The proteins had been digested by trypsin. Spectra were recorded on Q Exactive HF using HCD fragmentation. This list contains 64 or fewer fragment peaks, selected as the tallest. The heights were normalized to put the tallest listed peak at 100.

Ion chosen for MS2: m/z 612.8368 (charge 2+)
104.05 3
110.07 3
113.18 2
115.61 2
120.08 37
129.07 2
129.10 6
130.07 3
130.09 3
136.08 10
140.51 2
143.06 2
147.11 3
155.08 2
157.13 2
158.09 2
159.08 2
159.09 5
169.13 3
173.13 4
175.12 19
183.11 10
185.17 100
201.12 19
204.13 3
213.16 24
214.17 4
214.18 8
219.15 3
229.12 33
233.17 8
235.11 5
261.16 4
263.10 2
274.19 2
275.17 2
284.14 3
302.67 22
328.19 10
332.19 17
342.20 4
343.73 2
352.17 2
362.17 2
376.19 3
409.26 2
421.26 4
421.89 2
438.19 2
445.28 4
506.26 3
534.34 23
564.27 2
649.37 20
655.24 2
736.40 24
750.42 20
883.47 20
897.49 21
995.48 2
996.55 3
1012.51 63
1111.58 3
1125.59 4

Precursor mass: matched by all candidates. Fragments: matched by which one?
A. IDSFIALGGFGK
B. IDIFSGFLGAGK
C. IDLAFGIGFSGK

The answer is B. b and y ions that find a matching peak: 6 for A, 12 for B and 7 for C.

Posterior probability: 99%
Fragment annotation: immonium F 120.08, b2 229.12, y8 736.40, y9 883.47, y7 649.37, a2 201.12, y4 332.19, y1-H2O 129.10, b3 342.20, y5 445.28, internal DIF 376.19, y1 147.11, y2 204.13, y10 996.55, y11 1111.58, y1-NH3 130.09, y3 275.17